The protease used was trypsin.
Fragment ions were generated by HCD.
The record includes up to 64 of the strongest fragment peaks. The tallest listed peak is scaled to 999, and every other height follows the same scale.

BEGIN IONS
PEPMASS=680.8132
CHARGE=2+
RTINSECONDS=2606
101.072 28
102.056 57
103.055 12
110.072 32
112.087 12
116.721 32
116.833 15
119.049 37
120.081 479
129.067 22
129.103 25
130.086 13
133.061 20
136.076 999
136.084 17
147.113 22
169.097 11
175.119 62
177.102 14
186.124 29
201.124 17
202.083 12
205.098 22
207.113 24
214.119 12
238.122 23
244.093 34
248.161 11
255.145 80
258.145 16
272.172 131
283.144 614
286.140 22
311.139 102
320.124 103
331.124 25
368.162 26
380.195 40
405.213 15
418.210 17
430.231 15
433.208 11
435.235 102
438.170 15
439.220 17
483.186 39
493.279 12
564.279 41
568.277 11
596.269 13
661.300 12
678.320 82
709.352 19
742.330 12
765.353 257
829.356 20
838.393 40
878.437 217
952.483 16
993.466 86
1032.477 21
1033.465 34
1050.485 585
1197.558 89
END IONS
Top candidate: YFGDLSNEYPR [99%]
Mass error: +1.7 ppm
Bonds covered: 10 of 10
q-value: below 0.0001
Interpreted peaks:
imm(Y)	136.076
a2	283.144
y9	1050.485
imm(F)	120.081
y6	765.353
y7	878.437
y2	272.172
internal-FGD	320.124
b2	311.139
y3	435.235
y10	1197.558
y8	993.466
y5	678.320
y2-NH3	255.145
y1	175.119
imm(E)	102.056
y4	564.279
b4	483.186
y9-NH3	1033.465
internal-NE	244.093
b3	368.162
internal-SNE	331.124
internal-FG	205.098
internal-GDL	286.140
y9-H2O	1032.477
internal-LS	201.124
y3-NH3	418.210
internal-FG-CO	177.102
b5	596.269
y5-NH3	661.300
internal-SN	202.083
imm(R-NH3)	112.087
a5	568.277
internal-FGDL	433.208
Further peaks fit a co-eluting peptide: IEHITDEIEQSTSDYEK/3 at m/z 679.65, with y1 147.113, b3 380.195, y3 439.220, b4 493.279, b6 709.352, y6 742.330, y7 829.356, b7 838.393